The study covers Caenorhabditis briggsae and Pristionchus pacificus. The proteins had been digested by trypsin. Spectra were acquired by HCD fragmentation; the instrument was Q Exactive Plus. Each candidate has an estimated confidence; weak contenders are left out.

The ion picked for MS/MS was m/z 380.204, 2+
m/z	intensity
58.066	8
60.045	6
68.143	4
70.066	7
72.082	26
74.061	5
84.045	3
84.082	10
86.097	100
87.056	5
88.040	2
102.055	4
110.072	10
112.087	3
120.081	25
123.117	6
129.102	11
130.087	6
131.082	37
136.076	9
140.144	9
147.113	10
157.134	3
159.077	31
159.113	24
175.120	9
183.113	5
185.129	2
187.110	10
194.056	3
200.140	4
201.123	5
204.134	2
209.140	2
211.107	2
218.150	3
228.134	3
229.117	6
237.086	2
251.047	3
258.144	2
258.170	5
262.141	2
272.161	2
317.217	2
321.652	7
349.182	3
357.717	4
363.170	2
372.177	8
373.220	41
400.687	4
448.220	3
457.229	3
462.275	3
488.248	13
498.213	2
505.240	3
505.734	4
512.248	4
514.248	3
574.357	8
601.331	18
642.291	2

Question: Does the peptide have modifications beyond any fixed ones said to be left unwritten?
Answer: No, none.

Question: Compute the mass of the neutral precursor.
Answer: Subtract 1.00728 from the m/z and multiply the result by 2: 758.393 Da.

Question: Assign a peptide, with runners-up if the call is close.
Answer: SALDPTR
Conf.: 90%

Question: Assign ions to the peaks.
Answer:
175.120	y1+
373.220	y3+
488.248	y4+
601.331	y5+
159.077	b2+
272.161	b3+
60.045	a1+
131.082	a2+
157.134	AL-CO internal
185.129	AL internal
201.123	LD-CO internal
229.117	LD internal
70.066	immonium P
74.061	immonium T
86.097	immonium L/I
88.040	immonium D
112.087	immonium R-NH3